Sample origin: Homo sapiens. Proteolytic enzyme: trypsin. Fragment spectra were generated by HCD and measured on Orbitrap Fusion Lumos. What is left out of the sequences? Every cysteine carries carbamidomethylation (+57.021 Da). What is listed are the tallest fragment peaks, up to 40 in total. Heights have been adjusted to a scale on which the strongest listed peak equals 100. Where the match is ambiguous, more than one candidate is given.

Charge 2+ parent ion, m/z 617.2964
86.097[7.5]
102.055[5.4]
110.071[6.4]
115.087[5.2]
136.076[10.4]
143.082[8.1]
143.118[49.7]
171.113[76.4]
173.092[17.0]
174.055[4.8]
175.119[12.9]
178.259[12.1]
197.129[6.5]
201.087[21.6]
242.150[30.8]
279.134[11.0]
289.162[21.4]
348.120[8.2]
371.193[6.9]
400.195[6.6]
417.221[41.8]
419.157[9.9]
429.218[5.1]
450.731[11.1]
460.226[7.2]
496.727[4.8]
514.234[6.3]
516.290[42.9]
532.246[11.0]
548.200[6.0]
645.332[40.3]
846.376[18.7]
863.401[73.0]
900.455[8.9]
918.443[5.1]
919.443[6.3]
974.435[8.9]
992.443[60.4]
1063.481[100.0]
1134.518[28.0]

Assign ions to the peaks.
102.055  E immonium
115.087  internal AA-CO
143.082  internal AA
143.118  a2
171.113  b2
173.092  internal AE-CO
175.119  y1
201.087  internal AE
242.150  b3
289.162  y2
348.120  internal EW[Dioxidation]
371.193  b4
400.195  y3-NH3
417.221  y3
419.157  internal AEW[Dioxidation]
496.727  y7++
516.290  y4
532.246  y8++
548.200  internal AEW[Dioxidation]E
645.332  y5
846.376  y6-NH3
863.401  y6
974.435  y7-H2O
992.443  y7
1063.481  y8
1134.518  y9

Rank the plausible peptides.
VAAEW[Dioxidation]EVQNR, probability 90%

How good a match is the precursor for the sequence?
Calculation gives m/z 617.2966, hence an error of -0.3 ppm.

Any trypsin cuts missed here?
Zero missed sites.